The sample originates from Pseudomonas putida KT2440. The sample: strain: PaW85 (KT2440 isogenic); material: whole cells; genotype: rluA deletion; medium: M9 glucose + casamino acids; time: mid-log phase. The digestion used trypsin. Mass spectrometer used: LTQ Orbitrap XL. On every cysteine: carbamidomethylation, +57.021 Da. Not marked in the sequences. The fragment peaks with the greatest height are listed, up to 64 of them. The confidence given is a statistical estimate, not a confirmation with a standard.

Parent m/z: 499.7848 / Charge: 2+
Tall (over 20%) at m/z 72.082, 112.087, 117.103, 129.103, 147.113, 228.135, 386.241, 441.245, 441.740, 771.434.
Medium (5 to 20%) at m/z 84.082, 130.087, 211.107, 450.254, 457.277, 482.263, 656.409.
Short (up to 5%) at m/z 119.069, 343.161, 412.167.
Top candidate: VQDAKAPAAK (99%)
Mods: none; Elemental formula: C43H75N13O14; Theoretical neutral mass: 997.5556 Da; Share of listed intensity explained: 86%; Bond coverage: 6 of 9; From protein: OmpA family protein (PP_1128, Q88NS6); Neutral mass: 997.555 Da; Cleavage: one end was not made by the enzyme; Residues whose order the peaks leave open: A4-K5, P7-A9
Matched peaks:
y(1): 147.113
y(4): 386.241
y(5): 457.277
y(7): 656.409
y(8): 771.434
y(9)²⁺: 450.254
b(2): 228.135
b(3): 343.161
y(1)-H2O: 129.103
y(1)-NH3: 130.087
y(9)-H2O²⁺: 441.245
y(9)-NH3²⁺: 441.740
b(2)-NH3: 211.107
imm(V): 72.082
imm(K-NH3): 84.082